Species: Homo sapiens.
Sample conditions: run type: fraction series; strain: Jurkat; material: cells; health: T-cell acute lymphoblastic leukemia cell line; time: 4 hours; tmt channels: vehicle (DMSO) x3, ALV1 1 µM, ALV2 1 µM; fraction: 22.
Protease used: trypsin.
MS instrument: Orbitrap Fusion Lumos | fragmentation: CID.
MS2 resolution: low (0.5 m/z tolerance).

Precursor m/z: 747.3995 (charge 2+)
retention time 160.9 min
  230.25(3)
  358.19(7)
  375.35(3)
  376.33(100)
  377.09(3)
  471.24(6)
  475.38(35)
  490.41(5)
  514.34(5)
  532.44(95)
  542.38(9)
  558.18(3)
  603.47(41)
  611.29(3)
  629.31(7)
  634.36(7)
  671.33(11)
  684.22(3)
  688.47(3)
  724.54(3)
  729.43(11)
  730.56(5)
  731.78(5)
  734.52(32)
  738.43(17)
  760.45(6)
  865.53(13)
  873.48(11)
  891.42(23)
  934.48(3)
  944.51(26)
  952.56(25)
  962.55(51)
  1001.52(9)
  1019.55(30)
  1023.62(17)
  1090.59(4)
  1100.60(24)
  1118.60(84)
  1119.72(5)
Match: DELLASMMAGVK(+229.16)
Confidence: 0.99
PTMs: a TMT 6/10/11-plex tag on K12
Molecular formula: C61[13C]4H113N14[15N]O20S2
Theoretical neutral mass: 1492.7832 Da
Error: +0.8 ppm
Intensity explained: 90%
From protein: Telomere length regulation protein TEL2 homolog (TELO2, Q9Y4R8)
Residues: 381-392
Species: Homo sapiens
Measured neutral mass: 1492.784 Da
Order taken from the database: D1-L3
What each peak is: 376.33 [y1]; 532.44 [y3]; 1118.60 [b11]; 962.55 [b9]; 603.47 [y4]; 475.38 [y2]; 734.52 [y5]; 1019.55 [b10]; 944.51 [b9-H2O]; 952.56 [y7]; 1100.60 [b11-H2O]; 891.42 [b8]; 738.43 [p-H2O²⁺]; 1023.62 [y8]; 865.53 [y6]; 873.48 [b8-H2O]; 1001.52 [b10-H2O]; 542.38 [b5]; 629.31 [b6]; 358.19 [b3]; 760.45 [b7]; 471.24 [b4]; 1090.59 [a11]; 611.29 [b6-H2O]